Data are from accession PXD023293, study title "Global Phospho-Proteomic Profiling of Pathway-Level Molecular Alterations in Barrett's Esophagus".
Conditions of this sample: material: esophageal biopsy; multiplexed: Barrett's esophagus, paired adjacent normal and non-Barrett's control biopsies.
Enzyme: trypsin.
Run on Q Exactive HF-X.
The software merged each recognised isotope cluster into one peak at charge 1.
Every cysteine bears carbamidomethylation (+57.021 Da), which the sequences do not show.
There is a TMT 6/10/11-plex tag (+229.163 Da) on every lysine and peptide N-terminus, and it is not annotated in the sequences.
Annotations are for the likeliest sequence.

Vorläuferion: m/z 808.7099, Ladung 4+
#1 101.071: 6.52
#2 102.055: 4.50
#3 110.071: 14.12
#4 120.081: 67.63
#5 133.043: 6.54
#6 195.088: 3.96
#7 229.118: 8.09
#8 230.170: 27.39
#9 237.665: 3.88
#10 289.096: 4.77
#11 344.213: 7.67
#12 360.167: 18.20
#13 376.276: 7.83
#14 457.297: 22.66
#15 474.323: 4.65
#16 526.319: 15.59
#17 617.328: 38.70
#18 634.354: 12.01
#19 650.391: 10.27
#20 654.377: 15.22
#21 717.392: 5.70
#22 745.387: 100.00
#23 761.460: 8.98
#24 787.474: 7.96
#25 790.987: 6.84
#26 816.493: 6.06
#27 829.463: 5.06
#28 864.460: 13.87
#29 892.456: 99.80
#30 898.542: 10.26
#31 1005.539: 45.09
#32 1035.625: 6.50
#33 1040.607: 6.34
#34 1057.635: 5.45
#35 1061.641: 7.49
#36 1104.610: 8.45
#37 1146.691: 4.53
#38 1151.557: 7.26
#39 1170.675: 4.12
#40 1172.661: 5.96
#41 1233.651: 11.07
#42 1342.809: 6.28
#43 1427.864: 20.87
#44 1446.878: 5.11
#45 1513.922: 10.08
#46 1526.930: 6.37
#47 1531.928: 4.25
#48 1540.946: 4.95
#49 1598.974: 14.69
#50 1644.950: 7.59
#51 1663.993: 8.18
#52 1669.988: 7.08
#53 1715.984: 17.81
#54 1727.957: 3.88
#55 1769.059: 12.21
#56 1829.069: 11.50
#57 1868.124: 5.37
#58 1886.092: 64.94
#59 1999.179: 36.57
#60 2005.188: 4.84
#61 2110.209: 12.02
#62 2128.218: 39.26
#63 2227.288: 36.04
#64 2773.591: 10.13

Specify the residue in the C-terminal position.
That is phenylalanine (F).

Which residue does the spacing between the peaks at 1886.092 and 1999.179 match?
That is a gap of 113.087, so it matches leucine or isoleucine (L/I) (residue mass 113.084).

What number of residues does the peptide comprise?
22 residues long.

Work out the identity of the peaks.
y3 +HGF 360.167, y5 +KV 816.493, y7 +QL 1057.635, y8 +D 1172.661, y10 +KD 1644.950, y11 +A 1715.984, y12 +L 1829.069, y13 +G 1886.092, y14 +I 1999.179, y15 +E 2128.218, y16 +V 2227.288, b1 +N 344.213, b2 +I 457.297, b3 +C 617.328, b4 +Q 745.387, b5 +F 892.456, b6 +L 1005.539, b7 +V 1104.610, b8 +E 1233.651, b18 2773.591, y7-NH3 1040.607, y15-H2O 2110.209, a4 717.392, a5 864.460, int(HG) 195.088, int(VE) 229.118, int(CQ) 289.096, imm(Q) 101.071, imm(E) 102.055, imm(H) 110.071, imm(F) 120.081, imm(C(cam)) 133.043, cleaved tag 230.170

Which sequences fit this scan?
NICQFLVEIGLAKDDQLKVHGF
Certainty: 99%

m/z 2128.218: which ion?
m/z 2128.218, ion y15, the last 15 residues (EIGLAKDDQLKVHGF), charge 1+.